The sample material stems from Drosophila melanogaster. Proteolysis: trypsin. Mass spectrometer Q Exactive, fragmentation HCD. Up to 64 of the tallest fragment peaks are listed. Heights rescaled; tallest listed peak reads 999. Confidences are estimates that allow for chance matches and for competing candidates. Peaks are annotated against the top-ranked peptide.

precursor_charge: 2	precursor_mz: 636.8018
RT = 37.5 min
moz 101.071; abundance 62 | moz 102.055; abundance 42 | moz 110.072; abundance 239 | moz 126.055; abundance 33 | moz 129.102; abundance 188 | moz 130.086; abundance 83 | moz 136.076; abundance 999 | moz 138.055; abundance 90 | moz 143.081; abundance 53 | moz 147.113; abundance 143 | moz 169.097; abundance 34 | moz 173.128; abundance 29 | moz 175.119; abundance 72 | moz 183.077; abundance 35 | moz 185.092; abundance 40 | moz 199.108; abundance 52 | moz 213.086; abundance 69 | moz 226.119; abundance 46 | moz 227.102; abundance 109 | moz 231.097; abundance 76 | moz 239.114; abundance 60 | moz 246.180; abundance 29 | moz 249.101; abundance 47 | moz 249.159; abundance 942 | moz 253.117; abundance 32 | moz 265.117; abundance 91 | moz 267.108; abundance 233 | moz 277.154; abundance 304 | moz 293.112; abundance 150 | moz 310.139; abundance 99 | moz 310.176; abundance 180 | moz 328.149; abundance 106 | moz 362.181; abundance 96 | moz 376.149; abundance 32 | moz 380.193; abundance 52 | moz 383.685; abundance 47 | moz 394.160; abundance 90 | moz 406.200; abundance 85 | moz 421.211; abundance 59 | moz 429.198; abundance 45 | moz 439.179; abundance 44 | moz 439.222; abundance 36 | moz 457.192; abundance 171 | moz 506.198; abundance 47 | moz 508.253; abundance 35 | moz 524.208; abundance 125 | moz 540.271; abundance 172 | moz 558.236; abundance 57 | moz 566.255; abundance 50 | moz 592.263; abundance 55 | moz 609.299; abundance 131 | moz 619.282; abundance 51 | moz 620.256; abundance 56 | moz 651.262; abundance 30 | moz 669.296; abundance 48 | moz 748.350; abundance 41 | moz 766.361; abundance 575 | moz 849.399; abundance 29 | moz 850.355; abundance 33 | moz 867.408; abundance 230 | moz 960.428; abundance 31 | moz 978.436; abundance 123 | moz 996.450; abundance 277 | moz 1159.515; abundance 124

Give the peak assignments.
102.06: imm. E
129.10: y1-H2O
130.09: y1-NH3
136.08: imm. Y
147.11: y1
199.11: TP internal
213.09: ET-H2O internal
227.10: PE internal
231.10: ET internal
249.16: a2
265.12: YE-CO internal
277.15: b2
293.11: YE internal
310.14: ETP-H2O internal
310.18: y2
328.15: ETP internal
376.15: YET-H2O internal
383.69: y6++
394.16: YET internal
406.20: b3
421.21: y3-H2O
429.20: TPET internal
439.22: y3
457.19: ETPE internal
540.27: y4
620.26: PETEY internal
748.35: y6-H2O
766.36: y6
849.40: y7-H2O
867.41: y7
978.44: y8-H2O
996.45: y8
1159.52: y9

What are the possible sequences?
IYETPETEYK
Estimated confidence: 0.99

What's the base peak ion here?
Identity of m/z 136.076: imm. Y - the immonium ion of tyrosine.

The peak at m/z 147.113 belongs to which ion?
Peak at m/z 147.113, assigned y1: the last residue (K), charge 1+.

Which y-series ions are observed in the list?
y1, y2, y3, y4, y6, y7, y8 and y9.

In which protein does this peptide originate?
Small ribosomal subunit protein uS3 (RpS3, Q06559), residues 220 to 229 (shared; other genes: 1).